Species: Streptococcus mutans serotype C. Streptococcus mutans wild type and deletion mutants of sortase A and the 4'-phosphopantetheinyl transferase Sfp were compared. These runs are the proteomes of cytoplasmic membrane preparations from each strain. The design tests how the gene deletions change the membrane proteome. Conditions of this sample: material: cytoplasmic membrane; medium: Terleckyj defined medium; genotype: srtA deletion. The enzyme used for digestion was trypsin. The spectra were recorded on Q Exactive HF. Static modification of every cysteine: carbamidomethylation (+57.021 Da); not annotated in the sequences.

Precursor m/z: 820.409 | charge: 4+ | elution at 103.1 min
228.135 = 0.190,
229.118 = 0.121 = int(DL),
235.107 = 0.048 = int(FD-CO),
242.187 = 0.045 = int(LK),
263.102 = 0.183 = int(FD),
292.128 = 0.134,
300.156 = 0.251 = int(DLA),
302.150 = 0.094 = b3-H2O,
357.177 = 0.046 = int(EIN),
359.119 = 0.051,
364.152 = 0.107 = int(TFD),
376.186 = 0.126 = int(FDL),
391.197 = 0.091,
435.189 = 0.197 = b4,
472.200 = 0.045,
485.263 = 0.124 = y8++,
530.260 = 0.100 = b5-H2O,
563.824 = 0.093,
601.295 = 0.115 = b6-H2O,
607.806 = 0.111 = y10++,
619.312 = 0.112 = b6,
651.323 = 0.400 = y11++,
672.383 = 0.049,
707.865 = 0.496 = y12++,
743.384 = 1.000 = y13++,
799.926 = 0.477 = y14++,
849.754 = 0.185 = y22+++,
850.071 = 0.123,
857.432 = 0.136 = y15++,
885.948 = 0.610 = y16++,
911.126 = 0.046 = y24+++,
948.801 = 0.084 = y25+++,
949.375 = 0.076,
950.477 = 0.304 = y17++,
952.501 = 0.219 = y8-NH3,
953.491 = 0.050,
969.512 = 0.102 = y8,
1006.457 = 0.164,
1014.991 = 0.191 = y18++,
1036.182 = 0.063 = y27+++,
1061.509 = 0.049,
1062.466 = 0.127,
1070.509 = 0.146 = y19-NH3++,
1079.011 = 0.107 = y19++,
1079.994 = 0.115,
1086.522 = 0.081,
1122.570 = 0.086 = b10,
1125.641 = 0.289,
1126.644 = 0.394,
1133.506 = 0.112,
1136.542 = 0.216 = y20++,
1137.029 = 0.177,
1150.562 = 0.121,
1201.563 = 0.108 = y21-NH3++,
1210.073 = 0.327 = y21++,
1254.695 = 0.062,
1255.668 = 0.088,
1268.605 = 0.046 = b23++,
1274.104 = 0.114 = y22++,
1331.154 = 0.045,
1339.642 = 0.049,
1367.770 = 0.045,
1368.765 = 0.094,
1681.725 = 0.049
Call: ATFDLALKFDQEEGDIALSNMPEINANRR (near certain)
Monoisotopic mass: 3277.6037 Da; Explained intensity: 71%; Bonds covered: 19 of 28; Protein match: Aminopeptidase (IGS65_002615, A0AAX1K4D9); Protein positions: 139-167; Organism: Streptococcus mutans; Observed mass: 3277.607 Da
Apparently also in the isolation window: LNYQVDDQLLEPSVVAHQFLK, 3+, precursor 819.43. Ions: b2 228.135, b3 391.197, y5 672.383, y10 1125.641, y12 1367.770